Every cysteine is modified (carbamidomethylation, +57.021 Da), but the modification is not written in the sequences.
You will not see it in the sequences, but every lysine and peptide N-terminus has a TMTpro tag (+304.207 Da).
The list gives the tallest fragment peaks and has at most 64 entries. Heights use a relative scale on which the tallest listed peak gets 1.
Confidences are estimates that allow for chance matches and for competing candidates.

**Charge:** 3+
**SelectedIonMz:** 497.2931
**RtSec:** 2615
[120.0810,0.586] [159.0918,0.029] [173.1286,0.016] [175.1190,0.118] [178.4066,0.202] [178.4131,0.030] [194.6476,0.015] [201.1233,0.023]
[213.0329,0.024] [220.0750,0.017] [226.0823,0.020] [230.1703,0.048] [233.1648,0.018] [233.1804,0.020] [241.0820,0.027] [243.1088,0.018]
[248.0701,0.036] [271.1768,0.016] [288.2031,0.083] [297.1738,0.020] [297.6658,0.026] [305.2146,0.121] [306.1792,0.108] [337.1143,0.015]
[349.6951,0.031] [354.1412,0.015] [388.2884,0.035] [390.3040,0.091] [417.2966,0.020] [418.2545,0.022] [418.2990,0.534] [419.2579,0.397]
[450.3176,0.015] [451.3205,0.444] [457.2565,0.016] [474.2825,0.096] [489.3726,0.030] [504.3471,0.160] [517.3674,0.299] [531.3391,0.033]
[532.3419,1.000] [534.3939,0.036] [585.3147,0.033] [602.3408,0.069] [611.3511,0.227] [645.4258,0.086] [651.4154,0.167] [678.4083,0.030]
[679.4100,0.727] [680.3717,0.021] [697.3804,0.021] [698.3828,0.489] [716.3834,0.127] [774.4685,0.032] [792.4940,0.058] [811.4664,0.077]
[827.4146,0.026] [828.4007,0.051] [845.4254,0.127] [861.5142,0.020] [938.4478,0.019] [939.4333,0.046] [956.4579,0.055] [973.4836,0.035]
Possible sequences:
1. NLFISCK, secure
Elemental formula: C55[13C]14H114N12[15N]4O17S; Precursor error: -3.0 ppm; Cleavages seen: 6 of 6; Order not shown by the fragments: none
Fragment matches: 451.3205 y1, 611.3511 y2, 306.1792 y2 2+, 698.3828 y3, 349.6951 y3 2+, 811.4664 y4, 419.2579 b1, 532.3419 b2, 679.4100 b3, 792.4940 b4, 297.6658 y2-NH3 2+, 680.3717 y3-H2O, 861.5142 b5-H2O, 504.3471 a2, 651.4154 a3, 173.1286 int. IS-CO, 201.1233 int. IS, 220.0750 int. SC-CO, 248.0701 int. SC, 120.0810 immonium F, 305.2146 whole tag

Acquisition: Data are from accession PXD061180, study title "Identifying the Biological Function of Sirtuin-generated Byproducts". In terms of species, the sample is from Homo sapiens. Sample conditions: strain: HCT116; material: cell lysate; extract: soluble fraction after 48-58 °C heat gradient; multiplexed treatments: water control, O-acetyl-ADP-ribose, ADP-ribose, nicotinamide, NAD, AMP (1 mM each). Proteins were cut into peptides with trypsin. Fragmentation: HCD; instrument: Orbitrap Fusion Lumos.